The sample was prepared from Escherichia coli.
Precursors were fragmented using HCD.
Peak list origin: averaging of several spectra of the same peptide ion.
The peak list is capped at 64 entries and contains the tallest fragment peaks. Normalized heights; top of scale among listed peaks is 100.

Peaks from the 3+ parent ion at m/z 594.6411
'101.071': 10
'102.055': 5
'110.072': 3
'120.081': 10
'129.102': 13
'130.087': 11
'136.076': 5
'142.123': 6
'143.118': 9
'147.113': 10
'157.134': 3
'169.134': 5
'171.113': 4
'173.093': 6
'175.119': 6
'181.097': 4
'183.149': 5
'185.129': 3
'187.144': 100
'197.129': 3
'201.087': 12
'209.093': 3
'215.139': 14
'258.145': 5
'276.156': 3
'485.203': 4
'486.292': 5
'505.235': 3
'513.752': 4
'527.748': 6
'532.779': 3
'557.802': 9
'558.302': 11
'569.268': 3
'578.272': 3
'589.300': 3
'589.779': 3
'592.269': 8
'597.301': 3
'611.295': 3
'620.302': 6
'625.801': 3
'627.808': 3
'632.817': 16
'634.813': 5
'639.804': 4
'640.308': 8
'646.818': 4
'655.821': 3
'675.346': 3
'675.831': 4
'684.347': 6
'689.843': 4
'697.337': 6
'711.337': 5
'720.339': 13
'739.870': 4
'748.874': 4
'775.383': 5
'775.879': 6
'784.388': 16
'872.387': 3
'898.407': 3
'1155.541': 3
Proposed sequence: TIAELVEQFNLPIEK and a potassium ion in place of a proton (+37.956 Da), position not fixed by the fragments
Probability correct: 99%
Alternatives: none in contention
Source protein: Proline--tRNA ligase (proS, P16659)
Species: Escherichia coli
Peak assignments: Q immonium at 101.07, E immonium at 102.06, F immonium at 120.08, y1-H2O at 129.10, y1-NH3 at 130.09, y1 at 147.11, IA-CO internal at 157.13, AE-CO internal at 173.09, IA internal at 185.13, a2 at 187.14, b2-H2O at 197.13, AE internal at 201.09, b2 at 215.14, y2-H2O at 258.15, y2 at 276.16, y4 at 486.29, y9-H2O++ at 569.27, y9++ at 578.27, y10++ at 627.81, y11-H2O++ at 675.35, y11-NH3++ at 675.83, y11++ at 684.35, y12-H2O++ at 739.87, y12++ at 748.87, y13-H2O++ at 775.38, y13-NH3++ at 775.88, y13++ at 784.39, y9 at 1155.54